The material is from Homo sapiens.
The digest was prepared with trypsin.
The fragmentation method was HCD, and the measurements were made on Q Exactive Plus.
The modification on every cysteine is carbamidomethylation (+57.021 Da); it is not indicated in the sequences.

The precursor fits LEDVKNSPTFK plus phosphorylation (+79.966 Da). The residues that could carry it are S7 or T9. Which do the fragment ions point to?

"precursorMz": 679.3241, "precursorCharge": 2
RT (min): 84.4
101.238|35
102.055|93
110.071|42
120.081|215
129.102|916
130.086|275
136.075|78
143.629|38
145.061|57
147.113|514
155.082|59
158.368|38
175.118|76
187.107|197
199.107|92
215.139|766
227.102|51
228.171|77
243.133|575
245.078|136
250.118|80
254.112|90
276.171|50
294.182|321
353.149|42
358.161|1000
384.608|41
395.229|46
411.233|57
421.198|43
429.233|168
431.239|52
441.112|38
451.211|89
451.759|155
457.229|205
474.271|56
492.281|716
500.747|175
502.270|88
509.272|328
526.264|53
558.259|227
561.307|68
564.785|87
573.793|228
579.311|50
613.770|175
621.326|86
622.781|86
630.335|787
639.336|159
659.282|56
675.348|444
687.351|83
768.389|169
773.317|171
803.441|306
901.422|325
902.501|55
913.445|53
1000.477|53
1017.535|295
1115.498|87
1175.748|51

Site = S7; peptide = LEDVKNS(ph)PTFK. Ion(s) y3 at 395.229 and y4 at 492.281: match for S7, no match for T9.

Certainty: very strong
Annotation:
358.161: b3
129.102: y1-H2O
630.335: prec-H3PO4 2+
215.139: a2
492.281: y4
243.133: b2
147.113: y1
675.348: y6-H3PO4
509.272: y9-H3PO4 2+
901.422: y7
294.182: y2
803.441: y7-H3PO4
1017.535: y9-H3PO4
130.086: y1-NH3
573.793: y10-H3PO4 2+
558.259: y9 2+
120.081: Imm-F
457.229: b4
613.770: y10-H2O 2+
500.747: y8 2+
773.317: y6
768.389: b7-H3PO4
429.233: a4
451.759: y8-H3PO4 2+
245.078: internal ED
102.055: Imm-E
199.107: internal PT
451.211: y7 2+
622.781: y10 2+
228.171: internal VK
561.307: y5-H3PO4
474.271: y4-H2O
659.282: y5
902.501: y8-H3PO4
1000.477: y8
276.171: y2-H2O
395.229: y3